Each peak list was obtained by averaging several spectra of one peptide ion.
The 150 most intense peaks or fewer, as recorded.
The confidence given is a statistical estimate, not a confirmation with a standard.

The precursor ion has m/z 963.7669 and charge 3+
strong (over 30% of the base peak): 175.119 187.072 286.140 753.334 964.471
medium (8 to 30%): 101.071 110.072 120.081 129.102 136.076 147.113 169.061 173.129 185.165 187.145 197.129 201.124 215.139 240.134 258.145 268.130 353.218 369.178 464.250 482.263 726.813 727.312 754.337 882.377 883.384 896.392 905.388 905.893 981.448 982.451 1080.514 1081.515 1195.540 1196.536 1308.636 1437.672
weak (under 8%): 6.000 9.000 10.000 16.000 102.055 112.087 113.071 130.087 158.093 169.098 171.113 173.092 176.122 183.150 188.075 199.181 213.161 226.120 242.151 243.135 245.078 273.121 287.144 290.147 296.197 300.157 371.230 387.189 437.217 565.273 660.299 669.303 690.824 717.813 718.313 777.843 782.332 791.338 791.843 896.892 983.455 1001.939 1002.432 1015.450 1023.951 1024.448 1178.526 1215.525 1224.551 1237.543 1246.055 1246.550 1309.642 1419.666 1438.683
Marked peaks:
175.12: y1 +R
290.15: y2 +D
437.22: y3 +F
565.27: y4 +Q
753.33: y6 +GM
882.38: y7 +E
981.45: y8 +V
1080.51: y9 +V
1195.54: y10 +D
1308.64: y11 +L
1437.67: y12 +E
187.07: b2 +EG
286.14: b3 +V
158.09: y1-NH3
273.12: y2-NH3
1178.53: y10-NH3
1419.67: y12-H2O
169.06: b2-H2O
268.13: b3-H2O
482.26: b5-H2O
102.06: a1
258.15: a3
171.11: int. GL
173.13: int. TV-CO
185.17: int. VI-CO
187.15: int. IT-CO
197.13: int. IT-H2O
201.12: int. TV
213.16: int. VI
215.14: int. IT
242.15: int. LQ
243.14: int. EL
245.08: int. DE
371.23: int. GVIT
101.07: Q immonium
112.09: R-NH3 immonium
120.08: F immonium
176.12: y1 isotope
188.08: b2 isotope
287.14: b3 isotope
754.34: y6 isotope
883.38: y7 isotope
982.45: y8 isotope
983.46: y8 2nd isotope
1081.52: y9 isotope
1196.54: y10 isotope
1309.64: y11 isotope
1438.68: y12 isotope
Matches:
* EGVITVEDGTGLQDELDVVEGMQFDR and a potassium ion in place of a proton (+37.956 Da), position not fixed by the fragments	confident
Protein: Chaperonin GroEL (groEL, P0A6F5)
Protein positions: 172-197
Species: Escherichia coli

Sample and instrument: The sample analysed here came from Escherichia coli. Fragmentation type: HCD.